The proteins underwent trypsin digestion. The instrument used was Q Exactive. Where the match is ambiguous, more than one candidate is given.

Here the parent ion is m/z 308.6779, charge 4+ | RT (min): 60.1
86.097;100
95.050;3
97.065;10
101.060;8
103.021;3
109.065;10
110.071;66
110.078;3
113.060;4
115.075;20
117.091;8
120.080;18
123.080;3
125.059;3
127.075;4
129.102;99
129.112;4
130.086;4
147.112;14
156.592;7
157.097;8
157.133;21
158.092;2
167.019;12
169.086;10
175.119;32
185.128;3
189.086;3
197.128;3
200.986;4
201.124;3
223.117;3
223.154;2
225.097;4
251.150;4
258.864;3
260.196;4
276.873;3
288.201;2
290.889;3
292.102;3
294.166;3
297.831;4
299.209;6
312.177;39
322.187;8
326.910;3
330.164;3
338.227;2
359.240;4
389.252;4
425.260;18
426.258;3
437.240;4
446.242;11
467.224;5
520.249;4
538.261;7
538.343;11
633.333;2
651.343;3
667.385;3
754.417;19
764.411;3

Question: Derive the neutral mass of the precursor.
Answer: It is 1230.682 Da, since (m/z − 1.00728) × 4 gives that value.

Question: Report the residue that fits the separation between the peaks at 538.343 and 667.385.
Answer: They sit 129.042 apart, and that matches glutamate (E) (residue mass 129.043).

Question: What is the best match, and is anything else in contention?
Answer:
1) GVALHSELIHR, probability 99%

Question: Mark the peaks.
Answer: 175.119: y1; 312.177: y2; 156.592: y2^2; 425.260: y3; 538.343: y4; 667.385: y5; 754.417: y6; 446.242: y7^2; 297.831: y7^3; 157.097: b2; 158.092: y1-17; 294.166: y2-18; 437.240: y7-18^2; 129.102: a2; 157.133: internal AL-28; 185.128: internal AL; 223.154: internal LH-28; 225.097: internal HS; 251.150: internal LH; 322.187: internal ALH; 330.164: internal SEL; 467.224: internal LHSE; 86.097: imm(L/I); 110.071: imm(H); 129.112: imm(R)

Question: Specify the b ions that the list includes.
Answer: b2.